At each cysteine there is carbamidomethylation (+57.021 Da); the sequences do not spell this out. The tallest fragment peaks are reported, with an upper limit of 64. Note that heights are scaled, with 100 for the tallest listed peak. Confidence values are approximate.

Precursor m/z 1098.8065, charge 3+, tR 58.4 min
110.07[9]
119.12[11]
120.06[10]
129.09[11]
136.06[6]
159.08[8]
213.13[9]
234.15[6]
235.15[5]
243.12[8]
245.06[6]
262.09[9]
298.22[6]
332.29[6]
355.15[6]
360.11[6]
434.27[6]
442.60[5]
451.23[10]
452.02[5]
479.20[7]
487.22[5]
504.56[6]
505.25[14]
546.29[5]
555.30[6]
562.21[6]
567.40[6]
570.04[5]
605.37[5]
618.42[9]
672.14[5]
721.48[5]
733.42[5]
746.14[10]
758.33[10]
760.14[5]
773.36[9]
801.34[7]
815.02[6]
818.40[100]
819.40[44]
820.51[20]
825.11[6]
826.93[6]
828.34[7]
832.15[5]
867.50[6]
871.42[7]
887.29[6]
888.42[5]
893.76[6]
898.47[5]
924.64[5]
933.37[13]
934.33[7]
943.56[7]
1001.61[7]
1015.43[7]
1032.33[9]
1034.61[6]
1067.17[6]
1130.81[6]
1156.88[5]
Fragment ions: 479.20 (y4+), 818.40 (y7+ +PNQ), 933.37 (y8+ +D), 1032.33 (y9+ +V), 505.25 (b4+), 758.33 (b12++), 801.34 (y7-NH3+), 1015.43 (y9-NH3+), 487.22 (b4-H2O+), 234.15 (a2+), 262.09 (b2+ or y2+), 618.42 (b5+ or b10-H2O++), 110.07 (imm(H)), 120.06 (imm(F)), 136.06 (imm(Y)), 159.08 (imm(W)), 819.40 (y7+ M+1), 934.33 (y8+ M+1)
Best match: TCKDLQLCHPDFPDGEYWVDPNQGCSR, good, 90%
Modifications: only the fixed ones
Chemical formula: C140H204N40O47S3
Matched intensity: 48%
Cleavages seen: 6 of 26
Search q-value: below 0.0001
Source protein: Collagen alpha-1(V) chain (Col5a1, O88207)
Residues: 1638-1664
Measured neutral mass: 3293.398 Da

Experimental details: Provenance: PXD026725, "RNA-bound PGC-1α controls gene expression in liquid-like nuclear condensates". The origin of the sample is Mus musculus. Proteolysis was carried out with trypsin. MS2 resolution: low (0.5 m/z tolerance).